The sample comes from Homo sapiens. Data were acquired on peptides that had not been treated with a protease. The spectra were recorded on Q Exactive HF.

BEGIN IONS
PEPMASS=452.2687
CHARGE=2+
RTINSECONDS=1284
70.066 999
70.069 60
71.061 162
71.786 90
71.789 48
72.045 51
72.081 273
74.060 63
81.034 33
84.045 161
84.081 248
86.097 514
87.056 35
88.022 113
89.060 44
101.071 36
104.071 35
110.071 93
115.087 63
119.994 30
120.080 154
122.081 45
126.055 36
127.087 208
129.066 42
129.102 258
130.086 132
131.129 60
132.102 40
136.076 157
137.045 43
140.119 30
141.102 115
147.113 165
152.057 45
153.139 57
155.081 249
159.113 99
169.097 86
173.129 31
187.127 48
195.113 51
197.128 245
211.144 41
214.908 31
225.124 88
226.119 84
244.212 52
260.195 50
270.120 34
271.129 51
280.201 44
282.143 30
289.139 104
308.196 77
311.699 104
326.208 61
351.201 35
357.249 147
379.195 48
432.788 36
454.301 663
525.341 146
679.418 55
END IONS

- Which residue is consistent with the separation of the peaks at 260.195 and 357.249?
  The observed gap, 97.054, agrees with the residue mass of proline (P), 97.053.

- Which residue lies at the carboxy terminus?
  Residue: lysine (K).

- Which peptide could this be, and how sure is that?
  (-17.03)-QIGPAPPLK [0.99]

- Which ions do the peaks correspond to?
  70.066 -> imm. P, 84.045 -> a1, 84.081 -> imm. K-17, 86.097 -> imm. L/I, 101.071 -> imm. Q, 127.087 -> int GP-28, 129.102 -> y1-18, 130.086 -> y1-17, 141.102 -> int PA-28, 147.113 -> y1, 155.081 -> int GP, 169.097 -> int PA, 195.113 -> int PP, 197.128 -> a2, 211.144 -> int PL, 225.124 -> b2, 226.119 -> int GPA, 260.195 -> y2, 282.143 -> b3, 308.196 -> int PPL, 311.699 -> y6(2+), 351.201 -> a4, 357.249 -> y3, 379.195 -> b4, 454.301 -> y4, 525.341 -> y5, 679.418 -> y7

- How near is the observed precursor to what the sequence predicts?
  The calculated value is m/z 452.2686, and the resulting error is +0.3 ppm.

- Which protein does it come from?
  Multifunctional protein CAD (CAD, P27708), residues 1442 to 1450.

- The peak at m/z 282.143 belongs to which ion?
  That peak, m/z 282.143, is b3: the first 3 residues (QIG), charge 1+.